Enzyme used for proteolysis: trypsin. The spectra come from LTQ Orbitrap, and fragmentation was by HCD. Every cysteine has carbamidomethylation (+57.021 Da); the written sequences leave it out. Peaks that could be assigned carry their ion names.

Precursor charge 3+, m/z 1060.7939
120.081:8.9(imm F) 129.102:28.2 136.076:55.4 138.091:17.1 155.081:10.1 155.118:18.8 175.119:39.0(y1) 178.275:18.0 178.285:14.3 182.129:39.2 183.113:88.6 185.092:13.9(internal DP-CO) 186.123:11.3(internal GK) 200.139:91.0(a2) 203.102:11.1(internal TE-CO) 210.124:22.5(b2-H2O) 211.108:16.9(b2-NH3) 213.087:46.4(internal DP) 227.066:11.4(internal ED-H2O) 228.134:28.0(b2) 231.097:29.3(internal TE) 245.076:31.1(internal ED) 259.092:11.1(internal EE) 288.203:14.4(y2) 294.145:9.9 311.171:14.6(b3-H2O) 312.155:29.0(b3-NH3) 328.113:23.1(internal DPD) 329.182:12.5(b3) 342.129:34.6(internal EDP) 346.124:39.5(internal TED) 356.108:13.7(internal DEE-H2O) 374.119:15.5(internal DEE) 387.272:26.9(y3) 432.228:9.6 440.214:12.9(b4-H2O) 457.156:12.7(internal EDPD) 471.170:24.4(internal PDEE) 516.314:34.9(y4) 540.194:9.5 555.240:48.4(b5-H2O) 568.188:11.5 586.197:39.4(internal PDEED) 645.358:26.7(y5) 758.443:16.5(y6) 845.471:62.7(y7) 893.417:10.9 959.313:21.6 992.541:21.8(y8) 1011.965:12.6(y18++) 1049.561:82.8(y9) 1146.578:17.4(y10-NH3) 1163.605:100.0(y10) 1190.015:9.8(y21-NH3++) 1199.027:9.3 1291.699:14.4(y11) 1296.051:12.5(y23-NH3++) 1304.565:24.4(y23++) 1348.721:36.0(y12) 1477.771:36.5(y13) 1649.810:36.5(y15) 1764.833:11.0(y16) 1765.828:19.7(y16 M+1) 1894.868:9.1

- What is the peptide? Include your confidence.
    QVTEDPDEEDEEDGDEGKNGFSLEEVLR - 99%